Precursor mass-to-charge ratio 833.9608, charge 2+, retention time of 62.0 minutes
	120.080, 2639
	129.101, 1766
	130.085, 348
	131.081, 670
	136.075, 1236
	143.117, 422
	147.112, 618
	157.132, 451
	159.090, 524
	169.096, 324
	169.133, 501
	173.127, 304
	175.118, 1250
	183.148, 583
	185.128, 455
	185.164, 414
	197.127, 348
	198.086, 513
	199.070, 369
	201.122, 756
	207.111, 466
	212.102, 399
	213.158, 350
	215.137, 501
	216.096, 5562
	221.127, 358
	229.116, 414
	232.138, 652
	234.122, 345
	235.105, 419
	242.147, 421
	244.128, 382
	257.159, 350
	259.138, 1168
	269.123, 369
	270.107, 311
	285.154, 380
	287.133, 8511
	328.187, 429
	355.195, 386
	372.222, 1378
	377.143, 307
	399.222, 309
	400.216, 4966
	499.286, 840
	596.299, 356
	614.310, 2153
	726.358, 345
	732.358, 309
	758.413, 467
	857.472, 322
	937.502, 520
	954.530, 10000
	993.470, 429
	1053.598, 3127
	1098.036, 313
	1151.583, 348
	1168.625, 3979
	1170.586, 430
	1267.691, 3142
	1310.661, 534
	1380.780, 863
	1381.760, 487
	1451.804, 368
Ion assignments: 175.118 y1 +R, 232.138 y2 +G, 758.413 y7, 857.472 y8 +V, 954.530 y9 +P, 1053.598 y10 +V, 1168.625 y11 +D, 1267.691 y12 +V, 1380.780 y13 +I, 1451.804 y14 +A, 216.096 b2 +(cam)-TG, 287.133 b3 +A, 400.216 b4 +I, 499.286 b5 +V, 614.310 b6 +D, 937.502 y9-NH3, 198.086 b2-H2O, 269.123 b3-H2O, 596.299 b6-H2O, 131.081 a1, 259.138 a3, 372.222 a4, 157.132 AI-CO internal, 169.133 VP-CO internal, 185.128 AI internal, 185.164 IV-CO internal, 197.127 VP internal, 213.158 IV internal, 242.147 GAI internal, 328.187 IVD internal, 399.222 AIVD internal
What it could be:
* (cam)-TGAIVDVPVGNELLGR, 75%

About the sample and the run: The analysed material came from Phaeodactylum tricornutum. Experimental condition: material: cells. Peptides were generated by digestion with trypsin. Mass spectrometer: Q Exactive Plus.